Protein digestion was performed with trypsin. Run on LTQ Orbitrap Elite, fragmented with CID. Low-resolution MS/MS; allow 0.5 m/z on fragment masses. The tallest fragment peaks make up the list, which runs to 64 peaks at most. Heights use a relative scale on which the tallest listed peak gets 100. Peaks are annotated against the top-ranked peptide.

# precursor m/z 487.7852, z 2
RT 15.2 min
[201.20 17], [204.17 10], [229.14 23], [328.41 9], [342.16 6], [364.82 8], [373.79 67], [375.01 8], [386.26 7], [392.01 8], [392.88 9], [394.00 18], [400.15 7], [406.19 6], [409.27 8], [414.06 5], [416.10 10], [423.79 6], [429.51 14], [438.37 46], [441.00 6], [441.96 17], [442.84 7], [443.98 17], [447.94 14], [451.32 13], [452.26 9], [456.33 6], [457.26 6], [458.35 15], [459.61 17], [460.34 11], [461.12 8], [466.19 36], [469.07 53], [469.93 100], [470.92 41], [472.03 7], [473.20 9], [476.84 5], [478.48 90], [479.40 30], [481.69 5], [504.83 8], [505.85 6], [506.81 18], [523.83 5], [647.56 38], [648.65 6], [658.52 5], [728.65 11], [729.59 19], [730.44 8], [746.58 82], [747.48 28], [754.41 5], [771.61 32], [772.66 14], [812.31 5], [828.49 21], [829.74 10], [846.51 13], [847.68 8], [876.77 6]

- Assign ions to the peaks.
  201.20,a2
204.17,y2
229.14,b2
328.41,b3
373.79,y7++
438.37,y8++
478.48,precursor-H2O++
647.56,y6
648.65,y6 isotope
658.52,b6
729.59,y7-NH3
730.44,y7-NH3 isotope
746.58,y7
747.48,y7 isotope
754.41,b7-NH3
771.61,b7
772.66,b7 isotope
828.49,b8

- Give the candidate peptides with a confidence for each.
  VEVSRSLGK (confident)

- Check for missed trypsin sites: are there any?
  1 missed: after R5.

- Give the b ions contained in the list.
  b2, b3, b6, b7 and b8.

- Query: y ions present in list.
  y2, y6, y7 and y8.

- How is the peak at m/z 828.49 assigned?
  The ion at m/z 828.49 is b8, corresponding to the first 8 residues (VEVSRSLG), charge 1+.